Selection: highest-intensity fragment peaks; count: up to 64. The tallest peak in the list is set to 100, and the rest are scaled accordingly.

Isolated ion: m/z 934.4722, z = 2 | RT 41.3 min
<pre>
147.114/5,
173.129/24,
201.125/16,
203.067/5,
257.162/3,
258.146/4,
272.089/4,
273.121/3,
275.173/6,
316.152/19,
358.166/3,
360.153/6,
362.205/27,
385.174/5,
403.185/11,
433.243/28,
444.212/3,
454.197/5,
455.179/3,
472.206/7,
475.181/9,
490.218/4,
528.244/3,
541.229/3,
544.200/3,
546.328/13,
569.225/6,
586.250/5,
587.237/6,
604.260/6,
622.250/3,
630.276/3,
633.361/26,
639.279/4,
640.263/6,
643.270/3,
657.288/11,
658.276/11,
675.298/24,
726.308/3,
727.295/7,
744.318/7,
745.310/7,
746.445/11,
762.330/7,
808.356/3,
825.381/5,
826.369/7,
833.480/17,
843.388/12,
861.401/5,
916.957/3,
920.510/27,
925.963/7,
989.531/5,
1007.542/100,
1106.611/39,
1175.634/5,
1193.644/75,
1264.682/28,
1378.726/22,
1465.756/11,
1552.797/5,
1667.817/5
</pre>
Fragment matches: y10 (1007.542), y12 (1193.644), y11 (1106.611), y4 (433.243), y13 (1264.682), y9 (920.510), y3 (362.205), y6 (633.361), a2 (173.129), b7 (675.298), y14 (1378.726), b3 (316.152), y8 (833.480), b2 (201.125), y5 (546.328), b9-H2O (843.388), y7 (746.445), b7-H2O (657.288), b7-NH3 (658.276), y15 (1465.756), b4 (403.185), b5-H2O (472.206), p-NH3²⁺ (925.963), b8-H2O (744.318), b8 (762.330), b8-NH3 (745.310), int(SSNA) (360.153), b6-NH3 (587.237), y2 (275.173), b6 (604.260), y16 (1552.797), b4-H2O (385.174), int(DS) (203.067), b6-H2O (586.250), y17 (1667.817), y12-H2O (1175.634), y1 (147.114), y10-H2O (989.531), b9 (861.401), y2-NH3 (258.146), b5 (490.218), y2-H2O (257.162), int(SNA) (273.121)
Peptide call: SLDSSNASVSSSLSLASQK, probability 99%
Modifications: none; Molecular formula: C75H130N22O33; Calculated mass: 1866.9171 Da; Intensity explained: 88%; Cleavages seen: 17 of 18; Protein's organism: Homo sapiens

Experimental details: The sample originates from Homo sapiens. Peptides were fragmented with HCD.